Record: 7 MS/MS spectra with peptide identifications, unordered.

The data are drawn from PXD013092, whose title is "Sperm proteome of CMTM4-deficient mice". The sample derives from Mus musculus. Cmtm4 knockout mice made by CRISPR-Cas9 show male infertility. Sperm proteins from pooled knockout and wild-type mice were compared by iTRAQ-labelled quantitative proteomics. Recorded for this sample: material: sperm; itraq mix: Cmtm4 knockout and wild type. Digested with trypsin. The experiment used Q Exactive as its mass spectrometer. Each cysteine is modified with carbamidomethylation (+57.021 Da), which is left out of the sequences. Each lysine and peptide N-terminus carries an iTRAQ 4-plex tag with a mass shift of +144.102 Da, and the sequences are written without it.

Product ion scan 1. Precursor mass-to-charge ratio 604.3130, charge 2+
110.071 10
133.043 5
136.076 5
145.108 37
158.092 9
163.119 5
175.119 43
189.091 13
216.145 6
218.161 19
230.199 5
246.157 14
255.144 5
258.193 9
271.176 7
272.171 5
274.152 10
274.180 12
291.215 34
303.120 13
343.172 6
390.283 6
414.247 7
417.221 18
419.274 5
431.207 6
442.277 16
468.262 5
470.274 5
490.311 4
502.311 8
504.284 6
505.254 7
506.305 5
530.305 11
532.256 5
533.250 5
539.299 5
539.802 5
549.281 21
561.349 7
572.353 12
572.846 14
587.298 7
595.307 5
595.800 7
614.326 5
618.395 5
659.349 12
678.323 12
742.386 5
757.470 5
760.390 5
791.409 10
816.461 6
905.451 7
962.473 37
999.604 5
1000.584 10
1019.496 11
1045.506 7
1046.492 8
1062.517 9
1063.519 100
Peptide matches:
1. TGNLETCLR, 99%
Mass error: -2.8 ppm | Order taken from the database: C7-L8
Peaks accounted for:
110.071 10 ?
133.043 5 C(cam) immonium
136.076 5 ?
145.108 37 tag ion
158.092 9 y1-NH3
163.119 5 ?
175.119 43 y1
189.091 13 ?
216.145 6 ?
218.161 19 a1
230.199 5 ?
246.157 14 b1
255.144 5 ?
258.193 9 ?
271.176 7 y2-NH3
272.171 5 ?
274.152 10 ?
274.180 12 ?
291.215 34 ?
303.120 13 ?
343.172 6 ?
390.283 6 ?
414.247 7 ?
417.221 18 b3
419.274 5 ?
431.207 6 y3-NH3
442.277 16 ?
468.262 5 ?
470.274 5 ?
490.311 4 ?
502.311 8 a4
504.284 6 ?
505.254 7 ?
506.305 5 ?
530.305 11 b4
532.256 5 y4-NH3
533.250 5 ?
539.299 5 ?
539.802 5 ?
549.281 21 y4
561.349 7 ?
572.353 12 ?
572.846 14 ?
587.298 7 ?
595.307 5 p-H2O^2+
595.800 7 p-NH3^2+
614.326 5 ?
618.395 5 ?
659.349 12 b5
678.323 12 y5
742.386 5 b6-H2O
757.470 5 ?
760.390 5 b6
791.409 10 y6
816.461 6 ?
905.451 7 y7
962.473 37 y8
999.604 5 ?
1000.584 10 ?
1019.496 11 ?
1045.506 7 ?
1046.492 8 ?
1062.517 9 ?
1063.519 100 ?

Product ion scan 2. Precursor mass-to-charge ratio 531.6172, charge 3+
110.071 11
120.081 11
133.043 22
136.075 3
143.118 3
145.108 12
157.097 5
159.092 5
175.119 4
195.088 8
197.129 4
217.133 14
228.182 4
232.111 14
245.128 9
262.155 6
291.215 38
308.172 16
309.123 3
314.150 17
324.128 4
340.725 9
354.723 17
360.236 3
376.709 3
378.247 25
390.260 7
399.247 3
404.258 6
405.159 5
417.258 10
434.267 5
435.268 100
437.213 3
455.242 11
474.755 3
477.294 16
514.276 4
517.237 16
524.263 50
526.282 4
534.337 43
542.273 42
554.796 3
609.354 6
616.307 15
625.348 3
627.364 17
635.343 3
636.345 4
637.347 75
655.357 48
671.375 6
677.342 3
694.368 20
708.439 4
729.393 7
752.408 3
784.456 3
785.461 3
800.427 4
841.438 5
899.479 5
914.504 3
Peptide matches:
1. YFSLPFCVGSK, 99%
Mass error: -0.9 ppm | Taxon: Mus musculus | Order taken from the database: none
Peaks accounted for:
110.071 11 ?
120.081 11 F immonium
133.043 22 C(cam) immonium
136.075 3 Y immonium
143.118 3 ?
145.108 12 tag ion
157.097 5 internal VG
159.092 5 ?
175.119 4 ?
195.088 8 ?
197.129 4 ?
217.133 14 internal PF-CO
228.182 4 ?
232.111 14 ?
245.128 9 internal PF
262.155 6 ?
291.215 38 y1
308.172 16 b1
309.123 3 ?
314.150 17 ?
324.128 4 ?
340.725 9 ?
354.723 17 ?
360.236 3 y2-H2O
376.709 3 ?
378.247 25 y2
390.260 7 ?
399.247 3 ?
404.258 6 ?
405.159 5 internal PFC
417.258 10 y3-H2O
434.267 5 ?
435.268 100 y3
437.213 3 ?
455.242 11 b2
474.755 3 ?
477.294 16 ?
514.276 4 a3
517.237 16 ?
524.263 50 b3-H2O
526.282 4 ?
534.337 43 y4
542.273 42 b3
554.796 3 ?
609.354 6 ?
616.307 15 ?
625.348 3 ?
627.364 17 a4
635.343 3 ?
636.345 4 ?
637.347 75 b4-H2O
655.357 48 b4
671.375 6 ?
677.342 3 y5-NH3
694.368 20 y5
708.439 4 ?
729.393 7 ?
752.408 3 b5
784.456 3 ?
785.461 3 ?
800.427 4 ?
841.438 5 y6
899.479 5 b6
914.504 3 ?

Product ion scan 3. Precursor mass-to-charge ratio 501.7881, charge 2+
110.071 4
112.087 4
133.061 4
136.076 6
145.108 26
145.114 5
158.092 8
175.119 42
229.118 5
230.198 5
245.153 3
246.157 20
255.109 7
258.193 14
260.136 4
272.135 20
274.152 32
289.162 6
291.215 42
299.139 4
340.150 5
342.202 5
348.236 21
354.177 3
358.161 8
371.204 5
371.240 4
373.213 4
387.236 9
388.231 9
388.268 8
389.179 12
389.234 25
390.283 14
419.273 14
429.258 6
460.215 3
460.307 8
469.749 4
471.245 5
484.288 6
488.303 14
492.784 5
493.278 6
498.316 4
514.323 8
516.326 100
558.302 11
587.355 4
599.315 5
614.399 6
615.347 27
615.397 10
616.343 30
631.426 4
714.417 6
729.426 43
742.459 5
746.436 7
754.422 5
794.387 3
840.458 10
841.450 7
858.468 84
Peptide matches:
1. EIDLVNR, 95%
Mass error: -1.1 ppm | Order taken from the database: D3-L4
Peaks accounted for:
110.071 4 ?
112.087 4 R-NH3 immonium
133.061 4 ?
136.076 6 ?
145.108 26 tag ion
145.114 5 ?
158.092 8 y1-NH3
175.119 42 y1
229.118 5 ?
230.198 5 ?
245.153 3 ?
246.157 20 a1
255.109 7 ?
258.193 14 ?
260.136 4 ?
272.135 20 y2-NH3
274.152 32 b1
289.162 6 y2
291.215 42 ?
299.139 4 ?
340.150 5 ?
342.202 5 internal IDL
348.236 21 ?
354.177 3 ?
358.161 8 ?
371.204 5 y3-NH3
371.240 4 ?
373.213 4 ?
387.236 9 b2
388.231 9 y3
388.268 8 ?
389.179 12 ?
389.234 25 ?
390.283 14 ?
419.273 14 ?
429.258 6 ?
460.215 3 ?
460.307 8 ?
469.749 4 ?
471.245 5 ?
484.288 6 y4-NH3
488.303 14 ?
492.784 5 p-H2O^2+
493.278 6 p-NH3^2+
498.316 4 ?
514.323 8 ?
516.326 100 ?
558.302 11 ?
587.355 4 a4
599.315 5 y5-NH3
614.399 6 ?
615.347 27 b4
615.397 10 ?
616.343 30 y5
631.426 4 ?
714.417 6 b5
729.426 43 y6
742.459 5 ?
746.436 7 ?
754.422 5 ?
794.387 3 ?
840.458 10 ?
841.450 7 ?
858.468 84 ?

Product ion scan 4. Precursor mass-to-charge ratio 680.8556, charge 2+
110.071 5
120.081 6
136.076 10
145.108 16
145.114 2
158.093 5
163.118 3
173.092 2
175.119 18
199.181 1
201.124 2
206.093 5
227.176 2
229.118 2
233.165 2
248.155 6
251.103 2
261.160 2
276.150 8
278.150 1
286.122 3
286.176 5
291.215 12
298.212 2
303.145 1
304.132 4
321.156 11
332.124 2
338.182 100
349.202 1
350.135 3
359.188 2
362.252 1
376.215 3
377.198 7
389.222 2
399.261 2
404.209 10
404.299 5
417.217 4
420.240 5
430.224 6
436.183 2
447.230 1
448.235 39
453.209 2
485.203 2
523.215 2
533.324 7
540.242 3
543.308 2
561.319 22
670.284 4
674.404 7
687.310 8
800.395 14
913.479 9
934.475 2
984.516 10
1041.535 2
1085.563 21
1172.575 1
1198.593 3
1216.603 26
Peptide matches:
1. MTAIIFSDYR, 99%
Mass error: -0.9 ppm | Taxon: Mus musculus | Order taken from the database: none
Peaks accounted for:
110.071 5 ?
120.081 6 F immonium
136.076 10 Y immonium
145.108 16 tag ion
145.114 2 ?
158.093 5 y1-NH3
163.118 3 ?
173.092 2 internal TA
175.119 18 y1
199.181 1 internal II-CO
201.124 2 ?
206.093 5 ?
227.176 2 internal II
229.118 2 ?
233.165 2 internal IF-CO
248.155 6 a1
251.103 2 ?
261.160 2 internal IF
276.150 8 b1
278.150 1 ?
286.122 3 ?
286.176 5 internal TAI
291.215 12 ?
298.212 2 internal AII
303.145 1 ?
304.132 4 ?
321.156 11 y2-NH3
332.124 2 internal FSD-H2O
338.182 100 y2
349.202 1 a2
350.135 3 internal FSD
359.188 2 b2-H2O
362.252 1 ?
376.215 3 ?
377.198 7 b2
389.222 2 ?
399.261 2 internal TAII
404.209 10 ?
404.299 5 ?
417.217 4 ?
420.240 5 a3
430.224 6 b3-H2O
436.183 2 y3-NH3
447.230 1 ?
448.235 39 b3
453.209 2 y3
485.203 2 ?
523.215 2 y4-NH3
533.324 7 a4
540.242 3 y4
543.308 2 b4-H2O
561.319 22 b4
670.284 4 y5-NH3
674.404 7 b5
687.310 8 y5
800.395 14 y6
913.479 9 y7
934.475 2 ?
984.516 10 y8
1041.535 2 ?
1085.563 21 y9
1172.575 1 ?
1198.593 3 ?
1216.603 26 ?

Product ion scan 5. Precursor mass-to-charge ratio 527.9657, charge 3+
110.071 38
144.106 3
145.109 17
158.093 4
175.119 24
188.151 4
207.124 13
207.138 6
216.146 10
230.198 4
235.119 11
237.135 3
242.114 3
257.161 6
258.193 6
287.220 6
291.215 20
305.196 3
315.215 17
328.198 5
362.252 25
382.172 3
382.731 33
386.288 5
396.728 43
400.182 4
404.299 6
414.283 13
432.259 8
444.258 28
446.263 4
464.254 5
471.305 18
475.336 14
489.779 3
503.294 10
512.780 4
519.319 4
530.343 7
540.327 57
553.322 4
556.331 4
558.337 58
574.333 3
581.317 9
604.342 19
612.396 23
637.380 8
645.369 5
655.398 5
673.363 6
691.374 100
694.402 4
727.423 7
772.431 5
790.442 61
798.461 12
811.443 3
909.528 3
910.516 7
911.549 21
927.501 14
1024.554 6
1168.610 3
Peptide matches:
1. AVVGSPHVSTASAVR, 99%
Mass error: -0.2 ppm | Taxon: Mus musculus | Order taken from the database: S12-V14
Peaks accounted for:
110.071 38 H immonium
144.106 3 ?
145.109 17 tag ion
158.093 4 y1-NH3
175.119 24 y1
188.151 4 a1
207.124 13 internal PH-CO
207.138 6 ?
216.146 10 b1
230.198 4 ?
235.119 11 internal PH
237.135 3 internal HV
242.114 3 internal GSP
257.161 6 y2-NH3
258.193 6 ?
287.220 6 a2
291.215 20 ?
305.196 3 ?
315.215 17 b2
328.198 5 y3-NH3
362.252 25 ?
382.172 3 ?
382.731 33 ?
386.288 5 a3
396.728 43 b7^2+
400.182 4 ?
404.299 6 ?
414.283 13 b3
432.259 8 y4
444.258 28 ?
446.263 4 b8^2+
464.254 5 y9^2+
471.305 18 b4
475.336 14 ?
489.779 3 b9^2+
503.294 10 y5
512.780 4 y10^2+
519.319 4 ?
530.343 7 a5
540.327 57 b5-H2O
553.322 4 ?
556.331 4 ?
558.337 58 b5
574.333 3 ?
581.317 9 ?
604.342 19 y6
612.396 23 ?
637.380 8 b6-H2O
645.369 5 ?
655.398 5 ?
673.363 6 y7-H2O
691.374 100 y7
694.402 4 ?
727.423 7 ?
772.431 5 y8-H2O
790.442 61 y8
798.461 12 ?
811.443 3 ?
909.528 3 ?
910.516 7 ?
911.549 21 ?
927.501 14 y9
1024.554 6 y10
1168.610 3 y12

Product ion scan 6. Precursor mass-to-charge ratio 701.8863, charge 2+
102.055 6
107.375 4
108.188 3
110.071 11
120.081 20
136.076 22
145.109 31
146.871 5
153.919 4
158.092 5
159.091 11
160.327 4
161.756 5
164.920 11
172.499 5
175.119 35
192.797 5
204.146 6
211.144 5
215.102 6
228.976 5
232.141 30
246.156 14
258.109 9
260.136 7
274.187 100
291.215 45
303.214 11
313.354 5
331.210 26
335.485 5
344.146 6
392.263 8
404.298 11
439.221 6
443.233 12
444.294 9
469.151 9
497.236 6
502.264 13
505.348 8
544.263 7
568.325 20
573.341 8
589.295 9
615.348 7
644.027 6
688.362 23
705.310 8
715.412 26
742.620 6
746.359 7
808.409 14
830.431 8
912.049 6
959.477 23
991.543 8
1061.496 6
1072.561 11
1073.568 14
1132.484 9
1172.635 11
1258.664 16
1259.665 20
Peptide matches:
1. SVIEDVINDVR, 99%
Mass error: -0.4 ppm | Taxon: Mus musculus | Order taken from the database: V6-D9
Peaks accounted for:
102.055 6 E immonium
107.375 4 ?
108.188 3 ?
110.071 11 ?
120.081 20 ?
136.076 22 ?
145.109 31 tag ion
146.871 5 ?
153.919 4 ?
158.092 5 y1-NH3
159.091 11 ?
160.327 4 ?
161.756 5 ?
164.920 11 ?
172.499 5 ?
175.119 35 y1
192.797 5 ?
204.146 6 a1
211.144 5 ?
215.102 6 ?
228.976 5 ?
232.141 30 b1
246.156 14 ?
258.109 9 ?
260.136 7 ?
274.187 100 y2
291.215 45 ?
303.214 11 a2
313.354 5 ?
331.210 26 b2
335.485 5 ?
344.146 6 internal EDV
392.263 8 ?
404.298 11 ?
439.221 6 ?
443.233 12 ?
444.294 9 b3
469.151 9 ?
497.236 6 ?
502.264 13 ?
505.348 8 ?
544.263 7 ?
568.325 20 ?
573.341 8 b4
589.295 9 ?
615.348 7 ?
644.027 6 ?
688.362 23 b5
705.310 8 ?
715.412 26 y6
742.620 6 ?
746.359 7 ?
808.409 14 ?
830.431 8 y7
912.049 6 ?
959.477 23 y8
991.543 8 ?
1061.496 6 ?
1072.561 11 y9
1073.568 14 y9 M+1
1132.484 9 ?
1172.635 11 ?
1258.664 16 ?
1259.665 20 ?

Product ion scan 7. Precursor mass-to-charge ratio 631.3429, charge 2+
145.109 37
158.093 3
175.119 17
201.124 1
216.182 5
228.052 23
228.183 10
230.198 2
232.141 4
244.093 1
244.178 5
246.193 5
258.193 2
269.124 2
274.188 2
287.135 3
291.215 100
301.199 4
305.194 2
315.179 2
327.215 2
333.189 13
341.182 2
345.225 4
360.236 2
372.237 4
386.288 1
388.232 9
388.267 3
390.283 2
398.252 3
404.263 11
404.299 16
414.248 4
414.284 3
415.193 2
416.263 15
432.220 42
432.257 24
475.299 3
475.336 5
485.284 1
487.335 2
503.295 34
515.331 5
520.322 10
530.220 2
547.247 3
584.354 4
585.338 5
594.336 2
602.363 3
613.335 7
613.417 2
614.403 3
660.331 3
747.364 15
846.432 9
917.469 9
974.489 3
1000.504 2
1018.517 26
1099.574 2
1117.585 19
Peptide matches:
1. VTAVSIDGAER, 90%
Mass error: -6.6 ppm | Taxon: Mus musculus | Order taken from the database: G8-E10
Peaks accounted for:
145.109 37 tag ion
158.093 3 y1-NH3
175.119 17 y1
201.124 1 ?
216.182 5 a1
228.052 23 ?
228.183 10 ?
230.198 2 ?
232.141 4 ?
244.093 1 internal DGA
244.178 5 b1
246.193 5 ?
258.193 2 ?
269.124 2 ?
274.188 2 ?
287.135 3 y2-NH3
291.215 100 ?
301.199 4 ?
305.194 2 ?
315.179 2 ?
327.215 2 b2-H2O
333.189 13 ?
341.182 2 ?
345.225 4 b2
360.236 2 ?
372.237 4 ?
386.288 1 ?
388.232 9 ?
388.267 3 a3
390.283 2 ?
398.252 3 b3-H2O
404.263 11 ?
404.299 16 ?
414.248 4 ?
414.284 3 ?
415.193 2 y4-NH3
416.263 15 b3
432.220 42 y4
432.257 24 ?
475.299 3 ?
475.336 5 ?
485.284 1 ?
487.335 2 a4
503.295 34 ?
515.331 5 b4
520.322 10 ?
530.220 2 y5-NH3
547.247 3 y5
584.354 4 b5-H2O
585.338 5 ?
594.336 2 ?
602.363 3 b5
613.335 7 ?
613.417 2 ?
614.403 3 ?
660.331 3 y6
747.364 15 y7
846.432 9 y8
917.469 9 y9
974.489 3 ?
1000.504 2 y10-H2O
1018.517 26 y10
1099.574 2 ?
1117.585 19 ?